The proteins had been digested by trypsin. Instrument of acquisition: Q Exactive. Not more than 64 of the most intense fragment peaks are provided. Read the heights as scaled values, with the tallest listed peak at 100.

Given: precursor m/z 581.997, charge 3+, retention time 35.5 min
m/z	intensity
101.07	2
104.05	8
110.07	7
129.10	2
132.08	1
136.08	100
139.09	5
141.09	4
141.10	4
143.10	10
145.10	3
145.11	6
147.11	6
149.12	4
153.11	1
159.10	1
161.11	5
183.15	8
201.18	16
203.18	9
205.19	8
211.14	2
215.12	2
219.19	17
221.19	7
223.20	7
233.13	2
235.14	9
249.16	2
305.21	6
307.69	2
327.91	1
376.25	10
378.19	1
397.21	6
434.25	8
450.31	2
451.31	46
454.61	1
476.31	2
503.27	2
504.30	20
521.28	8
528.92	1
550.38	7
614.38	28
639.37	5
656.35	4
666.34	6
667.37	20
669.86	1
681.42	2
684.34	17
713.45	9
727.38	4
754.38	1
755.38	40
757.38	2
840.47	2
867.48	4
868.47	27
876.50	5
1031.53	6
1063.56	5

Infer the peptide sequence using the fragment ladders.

Taking the precursor at m/z 581.997 with its charge of 3+, we get a neutral mass of 1742.969 Da.

y ladder, starting at 19.018 for water plus a proton, read from the C-terminus:
y1 451.31: +432.29 = K(+304.21)
y2 614.38: +163.07 = Y
y3 713.45: +99.07 = V
y4 876.50: +163.05 = Y
Delta mass, final y ion to intact peptide (MH+): 867.48 = an unread stretch

b ions read from the N-terminal end; the starting point is a proton (1.007):
b1 434.25: +433.24 = E with the terminal +304.21
b2 521.28: +87.03 = S
b3 684.34: +163.06 = Y
b4 755.38: +71.04 = A
b5 868.47: +113.09 = L/I
b6 1031.53: +163.06 = Y
What is left from the last b ion to MH+ less water: 694.44 = an unread stretch

The match is [iTRAQ8plex]-ESYAIYVYK[iTRAQ8plex] (calculated mass 1742.970 Da). Telling L from I takes more than these masses.

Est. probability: 99%
Fragment assignments:
| m/z | ion |
|---|---|
| 136.08 | Y immonium |
| 451.31 | y1 |
| 755.38 | b4 |
| 614.38 | y2 |
| 868.47 | b5 |
| 684.34 | b3 |
| 713.45 | y3 |
| 521.28 | b2 |
| 434.25 | b1 |
| 305.21 | intact tag |
| 1031.53 | b6 |
| 666.34 | b3-H2O |
| 876.50 | y4 |
| 656.35 | a3 |
| 727.38 | a4 |
| 840.47 | a5 |
| 503.27 | b2-H2O |
| 307.69 | y2++ |